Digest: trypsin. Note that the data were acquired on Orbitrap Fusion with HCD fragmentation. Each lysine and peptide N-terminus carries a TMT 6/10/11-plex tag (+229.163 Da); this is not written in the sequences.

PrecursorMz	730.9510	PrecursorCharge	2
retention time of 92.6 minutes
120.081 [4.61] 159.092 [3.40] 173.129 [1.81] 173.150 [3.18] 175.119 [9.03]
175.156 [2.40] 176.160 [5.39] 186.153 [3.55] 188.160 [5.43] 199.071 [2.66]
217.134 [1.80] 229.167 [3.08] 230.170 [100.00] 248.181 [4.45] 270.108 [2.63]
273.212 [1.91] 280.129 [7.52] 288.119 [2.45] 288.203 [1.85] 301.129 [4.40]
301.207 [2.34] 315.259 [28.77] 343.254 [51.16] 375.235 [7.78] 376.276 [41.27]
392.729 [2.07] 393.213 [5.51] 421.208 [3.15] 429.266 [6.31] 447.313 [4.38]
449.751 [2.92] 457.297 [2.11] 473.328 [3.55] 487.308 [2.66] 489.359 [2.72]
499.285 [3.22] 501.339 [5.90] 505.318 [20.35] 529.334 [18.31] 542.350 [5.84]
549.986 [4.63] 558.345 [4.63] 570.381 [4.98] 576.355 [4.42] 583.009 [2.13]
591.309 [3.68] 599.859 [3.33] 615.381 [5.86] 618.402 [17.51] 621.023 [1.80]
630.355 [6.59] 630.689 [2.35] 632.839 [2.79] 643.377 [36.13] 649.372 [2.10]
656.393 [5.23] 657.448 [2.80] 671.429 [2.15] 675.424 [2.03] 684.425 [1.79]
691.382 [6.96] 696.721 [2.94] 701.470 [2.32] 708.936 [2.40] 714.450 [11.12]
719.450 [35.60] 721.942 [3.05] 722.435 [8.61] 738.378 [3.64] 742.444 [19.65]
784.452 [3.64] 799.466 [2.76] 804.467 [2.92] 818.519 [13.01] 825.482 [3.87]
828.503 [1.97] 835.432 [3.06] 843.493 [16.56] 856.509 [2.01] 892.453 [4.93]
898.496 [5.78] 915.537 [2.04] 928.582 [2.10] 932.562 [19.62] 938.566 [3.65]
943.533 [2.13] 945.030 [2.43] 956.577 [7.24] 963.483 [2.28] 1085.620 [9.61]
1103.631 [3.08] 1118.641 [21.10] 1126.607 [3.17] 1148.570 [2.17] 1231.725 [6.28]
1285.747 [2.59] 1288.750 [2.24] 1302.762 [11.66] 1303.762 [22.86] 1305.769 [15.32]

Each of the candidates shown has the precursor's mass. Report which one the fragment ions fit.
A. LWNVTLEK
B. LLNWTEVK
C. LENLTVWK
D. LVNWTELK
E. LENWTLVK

It is A, LWNVTLEK.

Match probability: 0.99
Labelled peaks: 159.092: imm(W); 230.170: tag ion; 301.129: internal WN; 315.259: a1; 343.254: b1; 376.276: y1; 487.308: y2-H2O; 501.339: a2; 505.318: y2; 529.334: b2; 615.381: a3; 618.402: y3; 643.377: b3; 714.450: a4; 719.450: y4; 721.942: prec-H2O^2; 722.435: prec-NH3^2; 742.444: b4; 818.519: y5; 825.482: b5-H2O; 843.493: b5; 915.537: y6-NH3; 928.582: a6; 932.562: y6; 938.566: b6-H2O; 956.577: b6; 1085.620: b7; 1118.641: y7